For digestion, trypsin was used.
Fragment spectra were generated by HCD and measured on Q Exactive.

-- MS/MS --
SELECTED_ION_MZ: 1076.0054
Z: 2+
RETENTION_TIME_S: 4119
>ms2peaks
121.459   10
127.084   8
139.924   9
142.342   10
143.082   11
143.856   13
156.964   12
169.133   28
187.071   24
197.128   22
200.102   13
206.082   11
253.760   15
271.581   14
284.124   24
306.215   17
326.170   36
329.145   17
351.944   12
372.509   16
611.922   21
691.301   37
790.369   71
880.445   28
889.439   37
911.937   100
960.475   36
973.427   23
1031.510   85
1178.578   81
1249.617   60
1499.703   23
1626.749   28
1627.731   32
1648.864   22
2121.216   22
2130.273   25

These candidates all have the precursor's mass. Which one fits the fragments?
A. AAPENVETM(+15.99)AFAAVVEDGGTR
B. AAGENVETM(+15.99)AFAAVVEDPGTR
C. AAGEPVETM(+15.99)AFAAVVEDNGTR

Answer C: AAGEPVETM(+15.99)AFAAVVEDNGTR. How many b and y ions match? 1 for A, 4 for B and 13 for C.

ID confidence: 99%
Ions assigned:
ion	m/z
y17^2	911.94
y10	1031.51
y11	1178.58
y7	790.37
y12	1249.62
y8	889.44
y6	691.30
y9	960.48
int. EPV	326.17
int. PV-CO	169.13
y15	1626.75
int. GE	187.07
int. GEP	284.12
b10	973.43
int. PV	197.13
b4	329.15
b3	200.10
b2	143.08